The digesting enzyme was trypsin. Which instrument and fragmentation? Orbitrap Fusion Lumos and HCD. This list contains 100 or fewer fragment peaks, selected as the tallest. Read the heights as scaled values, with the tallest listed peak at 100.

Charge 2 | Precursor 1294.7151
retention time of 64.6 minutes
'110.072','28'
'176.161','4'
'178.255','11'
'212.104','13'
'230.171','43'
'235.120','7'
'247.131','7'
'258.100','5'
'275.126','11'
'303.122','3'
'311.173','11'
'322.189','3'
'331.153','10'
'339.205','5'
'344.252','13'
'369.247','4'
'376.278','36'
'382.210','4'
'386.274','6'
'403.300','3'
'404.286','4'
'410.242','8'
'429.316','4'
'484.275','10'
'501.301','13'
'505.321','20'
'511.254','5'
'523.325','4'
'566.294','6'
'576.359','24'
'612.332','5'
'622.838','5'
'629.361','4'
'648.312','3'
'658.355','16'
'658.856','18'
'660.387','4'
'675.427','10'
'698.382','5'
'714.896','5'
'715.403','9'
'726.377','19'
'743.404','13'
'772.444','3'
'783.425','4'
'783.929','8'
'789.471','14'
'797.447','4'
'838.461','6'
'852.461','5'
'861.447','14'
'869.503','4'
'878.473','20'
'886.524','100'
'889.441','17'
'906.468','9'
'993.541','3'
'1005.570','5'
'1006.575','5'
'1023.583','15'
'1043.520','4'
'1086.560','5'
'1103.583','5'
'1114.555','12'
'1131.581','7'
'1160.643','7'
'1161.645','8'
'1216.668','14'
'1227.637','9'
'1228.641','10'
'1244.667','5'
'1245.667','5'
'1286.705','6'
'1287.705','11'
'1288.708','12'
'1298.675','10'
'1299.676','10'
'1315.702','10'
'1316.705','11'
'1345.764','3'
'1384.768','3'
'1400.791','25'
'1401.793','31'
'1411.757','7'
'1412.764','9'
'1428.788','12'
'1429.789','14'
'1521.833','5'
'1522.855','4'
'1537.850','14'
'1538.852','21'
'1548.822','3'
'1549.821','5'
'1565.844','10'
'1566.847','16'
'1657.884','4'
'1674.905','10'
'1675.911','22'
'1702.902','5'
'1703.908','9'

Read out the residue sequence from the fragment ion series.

Precursor record: m/z 1294.7151 | charge 2+ | neutral mass 2587.416 Da.

Take water plus a proton (19.018) as the start and read the y series from the C-terminus:
y1 376.278: +357.260 = K(+229.16)
y2 505.321: +129.043 = E
y3 576.359: +71.038 = A
y4 675.427: +99.068 = V
y5 789.471: +114.044 = N
y6 886.524: +97.053 = P
y7 1023.583: +137.059 = H
y8 1160.643: +137.060 = H
Remainder from the last y ion to MH+: 1427.78 = residues left unassigned

b-ion series, N-terminus onward, starting at 1.007 (a proton):
b1 386.274: +385.267 = R with the terminal +229.16
b2 501.301: +115.027 = D
b3 629.361: +128.060 = Q
b4 743.404: +114.043 = N
b5 906.468: +163.064 = Y
b ion 1131.581: +225.113 = tentatively P + Q, order unknown
b ion 1244.667: +113.086 = L/I
b ion 1315.702: +71.035 = A
b ion 1428.788: +113.086 = L/I
b ion 1565.844: +137.056 = H
b ion 1702.902: +137.058 = H

These singly charged ions give only part of the sequence: [TMT6plex]-RDQNY[gap 225.113]LALHHPNVAEK[TMT6plex]. L is written for L/I.

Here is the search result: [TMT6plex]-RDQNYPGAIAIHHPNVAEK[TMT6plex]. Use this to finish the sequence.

225.113 Da is PGA, whose residues add up to 225.111.
The peptide's calculated mass is 2587.402 Da.

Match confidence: very strong, 99%
Annotated peaks: H immonium (110.072) | PN internal (212.104) | tag ion (230.171) | HP internal (235.120) | HH-CO internal (247.131) | HH internal (275.126) | PNV internal (311.173) | AIH internal (322.189) | PGAI internal (339.205) | y1 (376.278) | PNVA internal (382.210) | b1 (386.274) | PGAIA internal (410.242) | b2-NH3 (484.275) | b2 (501.301) | y2 (505.321) | PNVAE internal (511.254) | PGAIAI internal (523.325) | y3 (576.359) | b3-NH3 (612.332) | b9^2 (622.838) | b3 (629.361) | b10^2 (658.355) | b10^2 isotope (658.856) | y4 (675.427) | b11^2 (714.896) | b4-NH3 (726.377) | b4 (743.404) | y5-NH3 (772.444) | b12^2 (783.425) | b12^2 isotope (783.929) | y5 (789.471) | y6-NH3 (869.503) | a5 (878.473) | y6 (886.524) | b5-NH3 (889.441) | b5 (906.468) | y7-H2O (1005.570) | y7-H2O isotope (1006.575) | y7 (1023.583) | b7-NH3 (1043.520) | a8 (1103.583) | b8-NH3 (1114.555) | b8 (1131.581) | y8 (1160.643) | y8 isotope (1161.645) | a9 (1216.668) | b9-NH3 (1227.637) | b9-NH3 isotope (1228.641) | b9 (1244.667) | b9 isotope (1245.667) | a10 (1287.705) | a10 isotope (1288.708) | b10-NH3 (1298.675) | b10-NH3 isotope (1299.676) | b10 (1315.702) | b10 isotope (1316.705) | a11 (1400.791) | a11 isotope (1401.793) | b11-NH3 (1411.757) | b11-NH3 isotope (1412.764) | b11 (1428.788) | b11 isotope (1429.789) | a12 (1537.850) | a12 isotope (1538.852) | b12-NH3 (1548.822) | b12-NH3 isotope (1549.821) | b12 (1565.844) | b12 isotope (1566.847) | a13 (1674.905) | b13 (1702.902) | b13 isotope (1703.908)